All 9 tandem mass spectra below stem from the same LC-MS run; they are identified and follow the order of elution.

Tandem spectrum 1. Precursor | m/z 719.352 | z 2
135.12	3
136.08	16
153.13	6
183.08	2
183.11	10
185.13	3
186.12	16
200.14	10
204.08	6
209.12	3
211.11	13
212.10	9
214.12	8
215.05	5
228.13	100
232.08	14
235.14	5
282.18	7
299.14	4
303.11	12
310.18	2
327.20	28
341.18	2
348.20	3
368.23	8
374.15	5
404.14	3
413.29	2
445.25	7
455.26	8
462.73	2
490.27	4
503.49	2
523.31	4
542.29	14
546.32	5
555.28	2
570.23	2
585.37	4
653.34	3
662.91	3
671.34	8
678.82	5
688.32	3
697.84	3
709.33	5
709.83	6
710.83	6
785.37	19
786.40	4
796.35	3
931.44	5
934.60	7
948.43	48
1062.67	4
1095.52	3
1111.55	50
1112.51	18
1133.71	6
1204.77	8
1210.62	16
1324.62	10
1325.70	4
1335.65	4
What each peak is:
153.13,y1
368.23,y3
455.26,y4
542.29,y5
671.34,y6
785.37,y7
948.43,y8
1324.62,y11
228.13,b2
327.20,b3
490.27,b4
653.34,b5
135.12,y1-H2O
931.44,y8-NH3
211.11,b2-NH3
310.18,b3-NH3
200.14,a2
710.83,precursor-NH3²⁺
186.12,int NV-CO
214.12,int NV
570.23,int YYNE
136.08,imm Y
Proposed sequence: INVYYNESSSQK(+6)
Conf.: near certain, 99%
Runners-up: nothing close
Chemical formula: C56[13C]6H94N16O23 | Calculated mass: 1436.6879 Da | Cleavages seen: 10 of 11 | Species: Homo sapiens

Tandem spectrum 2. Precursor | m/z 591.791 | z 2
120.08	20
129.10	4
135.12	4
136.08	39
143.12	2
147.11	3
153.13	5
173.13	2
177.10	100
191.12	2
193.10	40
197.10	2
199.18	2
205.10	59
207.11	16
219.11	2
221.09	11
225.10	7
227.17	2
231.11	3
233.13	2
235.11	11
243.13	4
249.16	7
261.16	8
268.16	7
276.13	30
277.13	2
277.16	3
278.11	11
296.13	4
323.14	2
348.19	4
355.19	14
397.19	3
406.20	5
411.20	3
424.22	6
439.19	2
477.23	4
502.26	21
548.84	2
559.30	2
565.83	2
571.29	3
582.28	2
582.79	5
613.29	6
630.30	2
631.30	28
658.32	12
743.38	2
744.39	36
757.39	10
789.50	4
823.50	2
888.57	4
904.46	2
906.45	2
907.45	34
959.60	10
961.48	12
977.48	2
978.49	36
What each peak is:
153.13,y1
268.16,y2
355.19,y3
502.26,y4
631.30,y5
744.39,y6
907.45,y7
978.49,y8
205.10,b2
276.13,b3
439.19,b4
135.12,y1-H2O
613.29,y5-H2O
177.10,a2
411.20,a4
582.79,precursor-H2O²⁺
191.12,int FA-CO
207.11,int AY-CO
219.11,int FA
235.11,int AY
243.13,int IE
348.19,int AYI
406.20,int YIE
477.23,int AYIE
120.08,imm F
136.08,imm Y
Proposed sequence: GFAYIEFSDK(+6)
Conf.: near certain, 99%
Runners-up: nothing close
Chemical formula: C50[13C]6H77N11O17 | Calculated mass: 1181.5700 Da | Cleavages seen: 8 of 9

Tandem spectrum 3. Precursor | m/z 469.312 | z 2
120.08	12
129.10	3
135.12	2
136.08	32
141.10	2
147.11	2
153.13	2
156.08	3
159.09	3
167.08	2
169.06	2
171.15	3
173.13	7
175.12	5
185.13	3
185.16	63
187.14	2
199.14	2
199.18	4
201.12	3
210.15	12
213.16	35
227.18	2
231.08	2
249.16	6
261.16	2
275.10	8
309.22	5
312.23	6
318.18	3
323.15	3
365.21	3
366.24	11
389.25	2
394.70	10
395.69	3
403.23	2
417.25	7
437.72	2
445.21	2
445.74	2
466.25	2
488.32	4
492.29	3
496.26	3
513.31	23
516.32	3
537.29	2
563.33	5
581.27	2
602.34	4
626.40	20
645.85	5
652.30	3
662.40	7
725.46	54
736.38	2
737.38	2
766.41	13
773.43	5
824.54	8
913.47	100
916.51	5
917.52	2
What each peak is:
153.13,y1
210.15,y2
309.22,y3
366.24,y4
513.31,y5
626.40,y6
725.46,y7
824.54,y8
213.16,b2
312.23,b3
135.12,y1-H2O
185.16,a2
171.15,int VV-CO
199.14,int VV
261.16,int LF
318.18,int LFG
417.25,int VLFG
120.08,imm F
Proposed sequence: LVVLFGVGK(+6)
Conf.: near certain, 99%
Runners-up: nothing close
Chemical formula: C40[13C]6H78N10O10 | Calculated mass: 936.6104 Da | Cleavages seen: 8 of 8 | Species: Homo sapiens

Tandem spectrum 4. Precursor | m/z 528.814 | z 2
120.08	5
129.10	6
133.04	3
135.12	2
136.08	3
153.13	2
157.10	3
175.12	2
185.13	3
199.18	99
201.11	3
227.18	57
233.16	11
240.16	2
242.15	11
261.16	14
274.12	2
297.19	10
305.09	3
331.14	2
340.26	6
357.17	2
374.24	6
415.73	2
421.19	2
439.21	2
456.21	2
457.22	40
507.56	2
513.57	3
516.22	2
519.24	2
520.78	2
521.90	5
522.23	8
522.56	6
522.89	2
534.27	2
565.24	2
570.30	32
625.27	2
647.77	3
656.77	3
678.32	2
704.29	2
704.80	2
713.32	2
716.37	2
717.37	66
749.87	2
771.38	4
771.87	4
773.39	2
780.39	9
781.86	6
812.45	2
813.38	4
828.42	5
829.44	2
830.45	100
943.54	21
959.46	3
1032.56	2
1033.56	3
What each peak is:
153.13,y1
240.16,y2
297.19,y3
457.22,y4
570.30,y5
717.37,y6
830.45,y7
415.73,y7²⁺
943.54,y8
227.18,b2
340.26,b3
135.12,y1-H2O
439.21,y4-H2O
812.45,y7-H2O
199.18,a2
233.16,int LF-CO
261.16,int LF
274.12,int IC(cam)
305.09,int C(cam)GS
331.14,int IC(cam)G
374.24,int LLF
421.19,int FIC(cam)
534.27,int LFIC(cam)
120.08,imm F
133.04,imm C(cam)
Proposed sequence: LLLFIC(cam)GSK(+6)
Conf.: near certain, 99%
Runners-up: nothing close
Chemical formula: C43[13C]6H83N11O12S | Calculated mass: 1055.6145 Da | Cleavages seen: 8 of 8 | Species: Homo sapiens

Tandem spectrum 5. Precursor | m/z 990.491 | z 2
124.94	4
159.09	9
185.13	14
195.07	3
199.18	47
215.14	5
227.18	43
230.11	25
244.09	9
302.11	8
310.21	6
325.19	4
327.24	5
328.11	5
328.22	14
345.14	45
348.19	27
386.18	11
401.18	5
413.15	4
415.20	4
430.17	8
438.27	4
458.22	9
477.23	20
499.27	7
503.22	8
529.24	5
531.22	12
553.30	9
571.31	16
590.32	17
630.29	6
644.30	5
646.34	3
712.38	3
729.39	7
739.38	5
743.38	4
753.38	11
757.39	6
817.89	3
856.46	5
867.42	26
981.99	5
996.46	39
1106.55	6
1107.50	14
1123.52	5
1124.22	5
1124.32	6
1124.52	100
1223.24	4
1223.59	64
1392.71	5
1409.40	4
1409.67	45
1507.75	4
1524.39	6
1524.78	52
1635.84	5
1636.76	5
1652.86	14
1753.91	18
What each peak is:
185.13,y1
348.19,y2
477.23,y3
590.32,y4
753.38,y5
867.42,y6
996.46,y7
1124.52,y8
1223.59,y9
1409.67,y10
227.18,b2
328.22,b3
571.31,b5
757.39,b6
856.46,b7
1107.50,y8-NH3
310.21,b3-H2O
438.27,b4-H2O
553.30,b5-H2O
739.38,b6-H2O
199.18,a2
729.39,a6
215.14,int LT
230.11,int TQ
244.09,int QD
302.11,int DW
345.14,int TQD
401.18,int DWV
430.17,int QDW
458.22,int LTQD
529.24,int QDWV
531.22,int TQDW
159.09,imm W
Proposed sequence: LLTQDWVQENYLEYR(+10)
Conf.: near certain, 99%
Runners-up: nothing close
Chemical formula: C84[13C]6H132N18[15N]4O28 | Calculated mass: 1978.9664 Da | Cleavages seen: 12 of 14

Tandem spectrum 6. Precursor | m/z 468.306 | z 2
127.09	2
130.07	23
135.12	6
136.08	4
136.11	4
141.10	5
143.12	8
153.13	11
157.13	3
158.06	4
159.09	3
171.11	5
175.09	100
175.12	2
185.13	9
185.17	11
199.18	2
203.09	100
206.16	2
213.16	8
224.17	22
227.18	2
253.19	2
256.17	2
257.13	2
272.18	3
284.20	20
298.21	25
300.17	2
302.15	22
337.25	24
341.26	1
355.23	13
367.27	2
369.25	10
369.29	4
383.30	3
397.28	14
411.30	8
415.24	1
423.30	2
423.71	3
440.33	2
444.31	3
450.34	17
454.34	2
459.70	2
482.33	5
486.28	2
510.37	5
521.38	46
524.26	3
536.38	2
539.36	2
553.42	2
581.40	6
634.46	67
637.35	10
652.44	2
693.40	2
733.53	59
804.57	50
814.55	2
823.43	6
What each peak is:
153.13,y1
224.17,y2
337.25,y3
450.34,y4
521.38,y5
634.46,y6
733.53,y7
367.27,y7²⁺
804.57,y8
203.09,b2
302.15,b3
415.24,b4
486.28,b5
135.12,y1-H2O
136.11,y1-NH3
206.16,y2-H2O
175.09,a2
143.12,int AV-CO
157.13,int LA-CO
171.11,int AV
185.13,int LA
185.17,int VL-CO
199.18,int LL-CO
213.16,int VL
227.18,int LL
284.20,int AVL
298.21,int LAL
355.23,int AVLA
369.25,int ALLA
397.28,int VLAL
411.30,int LALL
Proposed sequence: MAVLALLAK(+6)
Conf.: near certain, 99%
Runners-up: nothing close
Chemical formula: C37[13C]6H80N10O10S | Calculated mass: 934.5981 Da | Cleavages seen: 8 of 8 | Species: Homo sapiens

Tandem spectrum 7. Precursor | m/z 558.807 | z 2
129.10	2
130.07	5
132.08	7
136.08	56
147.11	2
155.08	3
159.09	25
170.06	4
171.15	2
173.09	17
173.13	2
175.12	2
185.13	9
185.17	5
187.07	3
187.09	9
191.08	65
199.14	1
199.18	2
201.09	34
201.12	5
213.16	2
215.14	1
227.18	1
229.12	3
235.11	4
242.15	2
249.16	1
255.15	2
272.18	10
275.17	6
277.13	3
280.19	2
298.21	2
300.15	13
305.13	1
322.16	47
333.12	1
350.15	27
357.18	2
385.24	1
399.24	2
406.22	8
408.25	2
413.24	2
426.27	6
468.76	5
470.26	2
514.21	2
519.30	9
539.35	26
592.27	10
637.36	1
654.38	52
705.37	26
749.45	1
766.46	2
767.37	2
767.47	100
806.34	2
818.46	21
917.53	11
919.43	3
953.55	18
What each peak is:
185.13,y1
298.21,y2
426.27,y3
539.35,y4
654.38,y5
767.47,y6
953.55,y7
350.15,b2
637.36,y5-NH3
749.45,y6-H2O
468.76,y7-NH3²⁺
322.16,a2
201.12,int ID-CO
229.12,int ID
242.15,int IQ
357.18,int DIQ
470.26,int IDIQ
136.08,imm Y
159.09,imm W
Proposed sequence: YWIDIQLR(+10)
Conf.: near certain, 99%
Runners-up: nothing close
Chemical formula: C47[13C]6H79N9[15N]4O13 | Calculated mass: 1115.6003 Da | Cleavages seen: 7 of 7 | Species: Homo sapiens

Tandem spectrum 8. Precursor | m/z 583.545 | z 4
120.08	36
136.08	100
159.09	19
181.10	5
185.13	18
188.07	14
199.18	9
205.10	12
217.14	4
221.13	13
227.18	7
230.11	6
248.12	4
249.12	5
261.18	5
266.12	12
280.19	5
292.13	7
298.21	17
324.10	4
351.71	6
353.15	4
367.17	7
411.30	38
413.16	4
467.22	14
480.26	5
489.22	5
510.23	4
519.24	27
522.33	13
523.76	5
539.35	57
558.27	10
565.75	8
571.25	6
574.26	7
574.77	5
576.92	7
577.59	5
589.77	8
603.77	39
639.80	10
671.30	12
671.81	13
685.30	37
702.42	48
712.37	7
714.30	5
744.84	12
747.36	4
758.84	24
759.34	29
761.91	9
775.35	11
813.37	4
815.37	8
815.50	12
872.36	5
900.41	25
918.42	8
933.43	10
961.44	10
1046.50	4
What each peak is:
185.13,y1
298.21,y2
411.30,y3
539.35,y4
702.42,y5
351.71,y5²⁺
815.50,y6
230.11,b2
367.17,b3
480.26,b4
467.22,b8²⁺
1046.50,b9
523.76,b9²⁺
603.77,b10²⁺
685.30,b11²⁺
758.84,b12²⁺
815.37,b13²⁺
522.33,y4-NH3
199.18,int IL-CO
227.18,int IL
266.12,int QH
292.13,int YQ
324.10,int C(cam)Y
120.08,imm F
136.08,imm Y
759.34,b12²⁺+i
Proposed sequence: TQHLSNDHIC(cam)YFLYQILR(+10)
Conf.: near certain, 99%
Runners-up: nothing close
Chemical formula: C99[13C]6H157N25[15N]4O29S | Calculated mass: 2330.1505 Da | Cleavages seen: 13 of 17 | Species: Homo sapiens

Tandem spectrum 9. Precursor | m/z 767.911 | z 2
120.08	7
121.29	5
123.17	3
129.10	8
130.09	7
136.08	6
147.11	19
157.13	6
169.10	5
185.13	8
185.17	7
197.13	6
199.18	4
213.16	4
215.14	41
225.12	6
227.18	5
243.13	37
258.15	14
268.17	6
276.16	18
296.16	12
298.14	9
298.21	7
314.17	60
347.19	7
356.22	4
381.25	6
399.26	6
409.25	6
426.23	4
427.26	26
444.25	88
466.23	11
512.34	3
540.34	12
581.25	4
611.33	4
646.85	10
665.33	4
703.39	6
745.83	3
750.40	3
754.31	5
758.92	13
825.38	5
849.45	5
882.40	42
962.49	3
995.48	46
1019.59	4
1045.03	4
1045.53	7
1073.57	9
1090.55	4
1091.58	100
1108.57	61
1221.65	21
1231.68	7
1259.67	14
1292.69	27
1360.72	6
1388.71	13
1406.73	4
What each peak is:
147.11,y1
276.16,y2
347.19,y3
444.25,y4
581.25,y5
825.38,y7
882.40,y8
995.48,y9
1108.57,y10
1221.65,y11
611.33,y11²⁺
1292.69,y12
646.85,y12²⁺
703.39,y13²⁺
243.13,b2
314.17,b3
427.26,b4
540.34,b5
1091.58,b10
1259.67,b12
1388.71,b13
129.10,y1-H2O
130.09,y1-NH3
258.15,y2-H2O
426.23,y4-H2O
225.12,b2-H2O
296.16,b3-H2O
409.25,b4-H2O
1073.57,b10-H2O
215.14,a2
399.26,a4
512.34,a5
1231.68,a12
1360.72,a13
157.13,int LA-CO
169.10,int PA
185.13,int LA
199.18,int IL-CO
227.18,int IL
298.14,int PAE
298.21,int LAI
Proposed sequence: ELAILLGMLDPAEK plus a sodium ion in place of a proton (+21.982 Da), site not determined
Conf.: very likely, 90%
Runners-up: nothing close
Species: Homo sapiens

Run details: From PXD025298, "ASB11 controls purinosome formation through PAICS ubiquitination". Taxon: Homo sapiens. Recorded for this sample: material: kidney cells; treatment: proteasome inhibitor MG132; dose: 1 mM; time: 16 hours; medium: SILAC DMEM with 10% dialyzed fetal bovine serum; extract: K-ε-GG ubiquitin remnant peptide enrichment; method: SILAC (heavy Arg10/Lys6 vs light), Orbitrap Elite; silac mix: ASB11 overexpression (heavy) vs empty vector (light). Peptides were produced with trypsin as the protease. MS2 fragmentation method: HCD.